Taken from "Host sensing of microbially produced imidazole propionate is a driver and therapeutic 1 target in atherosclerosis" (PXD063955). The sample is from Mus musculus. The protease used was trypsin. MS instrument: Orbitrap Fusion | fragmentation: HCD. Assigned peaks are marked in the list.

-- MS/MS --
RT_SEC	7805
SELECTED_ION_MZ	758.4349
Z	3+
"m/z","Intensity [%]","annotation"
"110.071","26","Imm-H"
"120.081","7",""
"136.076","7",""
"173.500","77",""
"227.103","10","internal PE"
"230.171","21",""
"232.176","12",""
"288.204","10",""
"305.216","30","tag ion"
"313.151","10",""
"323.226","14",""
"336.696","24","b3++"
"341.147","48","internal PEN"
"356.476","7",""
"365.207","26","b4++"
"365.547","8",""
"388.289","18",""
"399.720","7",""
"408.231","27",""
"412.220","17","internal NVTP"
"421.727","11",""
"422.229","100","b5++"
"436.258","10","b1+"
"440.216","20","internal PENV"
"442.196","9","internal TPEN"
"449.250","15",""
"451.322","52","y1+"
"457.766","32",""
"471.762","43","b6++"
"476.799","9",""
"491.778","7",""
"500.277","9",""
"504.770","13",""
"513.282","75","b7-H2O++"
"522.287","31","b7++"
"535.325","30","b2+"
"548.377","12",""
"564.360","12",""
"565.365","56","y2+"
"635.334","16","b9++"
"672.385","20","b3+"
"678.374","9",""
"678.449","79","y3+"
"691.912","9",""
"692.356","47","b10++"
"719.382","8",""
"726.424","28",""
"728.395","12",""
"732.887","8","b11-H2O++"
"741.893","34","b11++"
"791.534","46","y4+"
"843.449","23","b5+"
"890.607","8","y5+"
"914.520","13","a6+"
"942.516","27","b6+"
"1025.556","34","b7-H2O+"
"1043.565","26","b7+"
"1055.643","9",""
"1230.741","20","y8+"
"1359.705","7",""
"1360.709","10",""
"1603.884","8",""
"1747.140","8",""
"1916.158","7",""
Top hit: (+304.21)-MVHGNVTPENVILNK(+304.21)
Est. probability: 0.99
Other possibilities: nothing close
Formula: C88[13C]14H171N23[15N]4O28S
Calculated monoisotopic mass: 2272.2859 Da
Precursor error: -1.3 ppm
Share of listed intensity explained: 69%
Protein match: SCY1-like protein 2 (Scyl2, Q8CFE4)
Position in protein: 174-188
Neutral mass: 2272.283 Da